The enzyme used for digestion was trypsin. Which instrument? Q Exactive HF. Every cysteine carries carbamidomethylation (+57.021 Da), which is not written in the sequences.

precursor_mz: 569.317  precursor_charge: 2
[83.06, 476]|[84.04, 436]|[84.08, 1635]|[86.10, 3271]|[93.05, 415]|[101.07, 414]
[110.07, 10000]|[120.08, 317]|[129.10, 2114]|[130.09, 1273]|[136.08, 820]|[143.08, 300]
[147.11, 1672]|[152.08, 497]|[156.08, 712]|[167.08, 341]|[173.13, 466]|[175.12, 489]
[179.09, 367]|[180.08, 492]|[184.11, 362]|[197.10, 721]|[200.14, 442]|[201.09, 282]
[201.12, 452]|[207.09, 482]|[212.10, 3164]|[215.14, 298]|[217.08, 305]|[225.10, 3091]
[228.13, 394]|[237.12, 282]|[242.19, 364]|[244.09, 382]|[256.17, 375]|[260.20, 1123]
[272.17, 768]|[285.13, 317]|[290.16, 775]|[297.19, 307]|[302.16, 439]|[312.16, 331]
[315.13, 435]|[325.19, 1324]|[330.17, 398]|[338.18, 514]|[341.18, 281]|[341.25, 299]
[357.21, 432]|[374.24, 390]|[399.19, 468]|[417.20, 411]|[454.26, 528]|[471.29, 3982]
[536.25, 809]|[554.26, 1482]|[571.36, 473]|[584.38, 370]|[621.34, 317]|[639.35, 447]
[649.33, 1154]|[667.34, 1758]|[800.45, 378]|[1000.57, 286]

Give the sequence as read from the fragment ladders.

Precursor: m/z 569.317; charge: 2+; neutral mass: 1136.619 Da.

y series, C-terminal residue first, counted from water plus a proton (19.018):
y1 147.11: +128.09 = K
y2 260.20: +113.09 = L/I
y3 374.24: +114.04 = N
y4 471.29: +97.05 = P
y5 584.38: +113.09 = L/I
y7 800.45: +216.07 = a gap that fits D + T, or E + S (order open)
y9 1000.57: +200.12 = a gap that fits L/I + S, or T + V (order open)
From the last y ion up to MH+: 137.06 = H

b series from the N-terminal end, starting value H+ (1.007):
b2 225.10: +224.09 = a gap that fits H + S (order open)
b3 338.18: +113.08 = L/I
b5 554.26: +216.08 = a gap that fits D + T, or E + S (order open)
b6 667.34: +113.08 = L/I

Given the precursor mass, the b ion at 225.10 and the y ion at 1000.57 break bonds that are 87.04 apart: S

What the steps support is HSL<216.08>LPNLK; they leave the rest open. Each L may be isoleucine.

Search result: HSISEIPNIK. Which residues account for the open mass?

216.08 = SE (calculated 216.075)
The whole peptide comes to 1136.619 Da, against 1136.619 measured.

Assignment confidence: almost certain
Annotated peaks: 147.11: y1; 260.20: y2; 374.24: y3; 471.29: y4; 584.38: y5; 357.21: y6(2+); 800.45: y7; 1000.57: y9; 225.10: b2; 338.18: b3; 554.26: b5; 667.34: b6; 129.10: y1-18; 130.09: y1-17; 242.19: y2-18; 454.26: y4-17; 207.09: b2-18; 536.25: b5-18; 649.33: b6-18; 197.10: a2; 639.35: a6; 173.13: internal SI-28; 184.11: internal PN-28; 200.14: internal NI-28; 201.12: internal SI; 212.10: internal PN; 217.08: internal SE; 228.13: internal NI; 312.16: internal ISE-18; 325.19: internal IPN; 330.17: internal ISE; 417.20: internal SISE; 84.04: immonium E-18; 84.08: immonium K-17; 86.10: immonium L/I; 110.07: immonium H